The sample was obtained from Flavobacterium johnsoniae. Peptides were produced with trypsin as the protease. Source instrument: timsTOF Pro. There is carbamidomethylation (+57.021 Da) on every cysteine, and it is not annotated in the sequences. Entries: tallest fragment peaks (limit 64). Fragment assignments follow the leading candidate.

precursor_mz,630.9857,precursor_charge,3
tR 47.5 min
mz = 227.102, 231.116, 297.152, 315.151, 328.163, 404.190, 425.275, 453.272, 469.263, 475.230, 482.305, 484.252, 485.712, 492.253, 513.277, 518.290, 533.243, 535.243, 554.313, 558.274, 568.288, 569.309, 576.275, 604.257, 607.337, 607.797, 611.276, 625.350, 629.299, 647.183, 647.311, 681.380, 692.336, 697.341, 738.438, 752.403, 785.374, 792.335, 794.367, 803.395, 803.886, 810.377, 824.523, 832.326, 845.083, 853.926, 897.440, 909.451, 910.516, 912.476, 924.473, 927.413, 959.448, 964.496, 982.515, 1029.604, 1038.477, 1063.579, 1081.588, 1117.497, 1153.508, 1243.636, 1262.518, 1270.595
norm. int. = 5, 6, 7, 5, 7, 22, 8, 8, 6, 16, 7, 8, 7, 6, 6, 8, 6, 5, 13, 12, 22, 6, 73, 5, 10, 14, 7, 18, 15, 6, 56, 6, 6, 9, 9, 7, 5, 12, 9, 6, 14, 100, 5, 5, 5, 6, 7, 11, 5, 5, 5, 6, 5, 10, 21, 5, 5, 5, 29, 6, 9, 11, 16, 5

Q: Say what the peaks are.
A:
  404.190 y3
  475.230 y4
  576.275 y5
  647.311 y6
  810.377 y7
  909.451 y8
  1038.477 y9
  1153.508 y10
  803.395 y14^2
  853.926 y15^2
  625.350 b6
  738.438 b7
  982.515 b9
  1081.588 b10
  558.274 y5-H2O
  629.299 y6-H2O
  315.151 y6-H2O^2
  607.337 b6-H2O
  964.496 b9-H2O
  1063.579 b10-H2O
  227.102 int PE
  453.272 int PELI
  697.341 int PELIDE

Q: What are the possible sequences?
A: IATPELIDEVYATANDR [confident, 99%]

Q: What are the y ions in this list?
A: y3, y4, y5, y6, y7, y8, y9, y10, y14 and y15.

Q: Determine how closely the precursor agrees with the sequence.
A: Expected m/z 630.9863; deviation -1.0 ppm.

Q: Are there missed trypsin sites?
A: No site was missed.